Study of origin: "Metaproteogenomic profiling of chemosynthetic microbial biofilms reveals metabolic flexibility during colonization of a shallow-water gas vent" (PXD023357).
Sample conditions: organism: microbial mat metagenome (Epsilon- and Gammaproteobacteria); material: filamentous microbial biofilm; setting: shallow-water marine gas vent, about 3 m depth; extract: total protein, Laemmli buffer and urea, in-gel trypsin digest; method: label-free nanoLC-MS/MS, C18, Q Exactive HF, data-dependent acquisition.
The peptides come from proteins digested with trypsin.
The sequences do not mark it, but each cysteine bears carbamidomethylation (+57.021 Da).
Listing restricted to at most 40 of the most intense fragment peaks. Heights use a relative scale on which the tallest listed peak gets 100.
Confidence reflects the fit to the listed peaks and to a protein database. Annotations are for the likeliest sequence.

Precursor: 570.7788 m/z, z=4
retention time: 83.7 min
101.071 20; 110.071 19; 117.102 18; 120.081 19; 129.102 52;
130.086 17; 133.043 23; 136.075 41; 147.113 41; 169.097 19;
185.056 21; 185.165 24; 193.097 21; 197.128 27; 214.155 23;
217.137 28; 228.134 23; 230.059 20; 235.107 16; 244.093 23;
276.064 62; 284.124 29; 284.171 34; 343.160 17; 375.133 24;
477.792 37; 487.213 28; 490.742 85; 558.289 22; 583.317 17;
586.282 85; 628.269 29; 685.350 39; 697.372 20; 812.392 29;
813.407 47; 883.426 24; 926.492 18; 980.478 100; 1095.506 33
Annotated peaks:
ion	m/z
immonium Q	101.071
immonium H	110.071
y1-H2O	129.102
y1-NH3	130.086
immonium C(cam)	133.043
y1	147.113
int PA	169.097
int QV	228.134
b4-H2O^2	235.107
int DQ	244.093
int CD	276.064
int DPA	284.124
y2	284.171
int DQV	343.160
int VCD	375.133
b4	487.213
y9^2	490.742
a5	558.289
y5	583.317
b5	586.282
y11^2	628.269
b6	685.350
y7	812.392
b7	813.407
y8	883.426
b8	926.492
y9	980.478
y10	1095.506
Match: DKDQVVQIVCDPADNAEVHK [99%]
Mods: only the fixed ones
Theoretical neutral mass: 2279.0852 Da
Precursor error: +0.4 ppm
Share of listed intensity explained: 77%
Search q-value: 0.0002
Observed mass: 2279.086 Da
Residues whose order the peaks leave open: D1-Q4, D14-N15, A16-V18